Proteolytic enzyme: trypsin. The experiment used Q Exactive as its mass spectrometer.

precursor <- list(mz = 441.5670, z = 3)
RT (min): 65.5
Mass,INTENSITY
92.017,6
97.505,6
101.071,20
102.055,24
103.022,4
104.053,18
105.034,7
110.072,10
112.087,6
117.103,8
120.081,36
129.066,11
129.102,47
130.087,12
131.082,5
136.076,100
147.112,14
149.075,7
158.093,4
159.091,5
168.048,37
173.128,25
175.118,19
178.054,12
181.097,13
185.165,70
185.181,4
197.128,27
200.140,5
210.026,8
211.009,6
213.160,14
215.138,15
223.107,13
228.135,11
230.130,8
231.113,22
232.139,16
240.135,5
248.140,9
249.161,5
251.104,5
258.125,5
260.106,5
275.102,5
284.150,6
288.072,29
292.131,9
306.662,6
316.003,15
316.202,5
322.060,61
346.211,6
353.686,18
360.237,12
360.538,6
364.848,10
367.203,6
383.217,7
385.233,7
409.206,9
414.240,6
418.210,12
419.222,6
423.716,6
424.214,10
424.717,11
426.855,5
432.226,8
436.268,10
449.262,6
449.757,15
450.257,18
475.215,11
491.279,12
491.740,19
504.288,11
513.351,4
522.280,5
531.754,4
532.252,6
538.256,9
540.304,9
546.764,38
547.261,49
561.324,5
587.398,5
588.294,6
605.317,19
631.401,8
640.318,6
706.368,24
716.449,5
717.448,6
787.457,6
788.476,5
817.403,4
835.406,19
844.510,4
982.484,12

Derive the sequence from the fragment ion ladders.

Neutral precursor mass: 1321.679 Da, from m/z 441.5670 at charge 3+.

Stepping through the y ions from the C-terminus, beginning from water plus a proton (19.018):
y1 175.118: +156.100 = R
y2 232.139: +57.021 = G
y3 360.237: +128.098 = K
y4 491.279: +131.042 = M
y5 605.317: +114.038 = N
y6 706.368: +101.051 = T
y7 835.406: +129.038 = E
y8 982.484: +147.078 = F
Mass difference, last y ion to MH+: 340.20 = residues left unassigned

Combined: [340.20]FETNMKGR. These steps give only the mass of each gap.

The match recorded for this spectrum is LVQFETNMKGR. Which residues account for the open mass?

LVQ weighs 340.211, for the gap of 340.20.
Total: 1321.681 Da calculated, 1321.679 Da from the precursor.

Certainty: 0.99
Ions assigned:
175.118 → y1
232.139 → y2
360.237 → y3
491.279 → y4
605.317 → y5
706.368 → y6
353.686 → y6^2
835.406 → y7
418.210 → y7^2
982.484 → y8
491.740 → y8^2
213.160 → b2
158.093 → y1-NH3
588.294 → y5-NH3
817.403 → y7-H2O
409.206 → y7-H2O^2
546.764 → y9-H2O^2
547.261 → y9-NH3^2
185.165 → a2
101.071 → imm. Q
102.055 → imm. E
104.053 → imm. M
112.087 → imm. R-NH3
120.081 → imm. F